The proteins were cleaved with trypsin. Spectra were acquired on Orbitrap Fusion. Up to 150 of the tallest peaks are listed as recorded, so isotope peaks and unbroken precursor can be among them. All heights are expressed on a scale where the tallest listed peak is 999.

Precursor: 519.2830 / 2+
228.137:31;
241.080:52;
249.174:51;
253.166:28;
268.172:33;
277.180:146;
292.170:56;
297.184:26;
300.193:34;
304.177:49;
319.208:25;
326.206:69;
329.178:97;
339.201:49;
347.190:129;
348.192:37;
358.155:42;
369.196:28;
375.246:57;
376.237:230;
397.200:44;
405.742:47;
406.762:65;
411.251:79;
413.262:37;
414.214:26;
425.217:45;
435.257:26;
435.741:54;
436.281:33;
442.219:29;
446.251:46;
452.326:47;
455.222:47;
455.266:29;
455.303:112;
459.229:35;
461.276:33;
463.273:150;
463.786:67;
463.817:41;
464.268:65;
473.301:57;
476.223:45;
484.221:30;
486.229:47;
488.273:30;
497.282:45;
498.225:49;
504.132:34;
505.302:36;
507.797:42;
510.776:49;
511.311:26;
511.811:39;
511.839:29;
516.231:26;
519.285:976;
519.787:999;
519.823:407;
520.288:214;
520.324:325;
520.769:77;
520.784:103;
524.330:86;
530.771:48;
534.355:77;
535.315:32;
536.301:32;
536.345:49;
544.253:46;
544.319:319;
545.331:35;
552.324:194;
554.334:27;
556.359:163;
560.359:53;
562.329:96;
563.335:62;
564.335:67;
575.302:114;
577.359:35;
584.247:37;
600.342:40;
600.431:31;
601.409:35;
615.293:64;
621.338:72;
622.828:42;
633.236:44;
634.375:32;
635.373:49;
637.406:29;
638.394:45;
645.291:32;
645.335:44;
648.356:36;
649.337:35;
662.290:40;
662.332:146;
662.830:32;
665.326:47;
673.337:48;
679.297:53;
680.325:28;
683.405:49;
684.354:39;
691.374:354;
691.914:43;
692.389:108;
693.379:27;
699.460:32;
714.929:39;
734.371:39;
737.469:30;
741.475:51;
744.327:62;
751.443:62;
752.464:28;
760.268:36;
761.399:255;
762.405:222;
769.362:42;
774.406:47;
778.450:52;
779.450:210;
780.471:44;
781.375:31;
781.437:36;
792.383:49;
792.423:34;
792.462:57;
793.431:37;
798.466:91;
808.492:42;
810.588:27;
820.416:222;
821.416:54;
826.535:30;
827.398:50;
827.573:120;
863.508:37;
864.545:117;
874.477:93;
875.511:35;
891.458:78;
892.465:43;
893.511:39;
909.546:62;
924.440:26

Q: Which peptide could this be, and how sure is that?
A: [+26.0157]-HLVSVEEAK
Match confidence: probable
Also possible: none close

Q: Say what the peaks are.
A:
ion	m/z
y3	347.190
y5	575.302
y6	662.332
y7	761.399
y8	874.477
b3	376.237
b4	463.273
b5	562.329
b6	691.374
b7	820.416
b8	891.458
y3-H2O	329.178
b5-H2O	544.319
a2	249.174
a7	792.423
p-NH3^2	510.776
p^2	519.285
y3 isotope	348.192
p^2 isotope	519.787
p^2 2nd isotope	520.288
b5 isotope	563.335
y7 isotope	762.405
b7 isotope	821.416
b8 isotope	892.465